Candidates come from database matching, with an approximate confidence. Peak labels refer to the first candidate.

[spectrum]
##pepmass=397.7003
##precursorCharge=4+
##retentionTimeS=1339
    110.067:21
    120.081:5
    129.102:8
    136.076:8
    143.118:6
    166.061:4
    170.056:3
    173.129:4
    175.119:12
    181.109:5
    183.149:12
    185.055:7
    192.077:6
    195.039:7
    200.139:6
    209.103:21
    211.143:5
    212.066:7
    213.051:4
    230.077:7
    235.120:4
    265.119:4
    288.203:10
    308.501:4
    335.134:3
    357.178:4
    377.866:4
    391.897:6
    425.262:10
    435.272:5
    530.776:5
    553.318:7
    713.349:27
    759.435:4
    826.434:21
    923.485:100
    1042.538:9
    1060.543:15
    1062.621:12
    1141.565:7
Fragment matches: 175.119: y1; 288.203: y2; 425.262: y3; 553.318: y4; 713.349: y5; 357.178: y5++; 826.434: y6; 923.485: y7; 308.501: y7+++; 1060.543: y8; 530.776: y8++; 377.866: y9+++; 230.077: b2; 212.066: b2-H2O; 213.051: b2-NH3; 181.109: AH-CO internal; 183.149: PL-CO internal; 209.103: AH internal; 211.143: PL internal; 235.120: HP internal
Sequence: DNNLAHPLC(+57.02)QHLR, 99%
Elemental formula: C66H106N24O20S | Precursor error: -0.9 ppm | Explained intensity: 67% | Cleavages seen: 10 of 12 | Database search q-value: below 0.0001 | From protein: Glycogen debranching enzyme (SMACR_01428, A0A8S8ZXT7) | Location: 974-986 | Species: Sordaria macrospora

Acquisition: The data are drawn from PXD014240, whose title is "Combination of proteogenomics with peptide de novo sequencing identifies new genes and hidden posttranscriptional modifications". Sample source (organism): Sordaria macrospora. Experimental condition: strain: R19027 (wild type); genotype: wild type; genome: PRJNA391581; material: mycelium; time: 7 days; medium: BMM liquid medium; method: trypsin digestion, pH 8. Proteins were subjected to digestion with trypsin.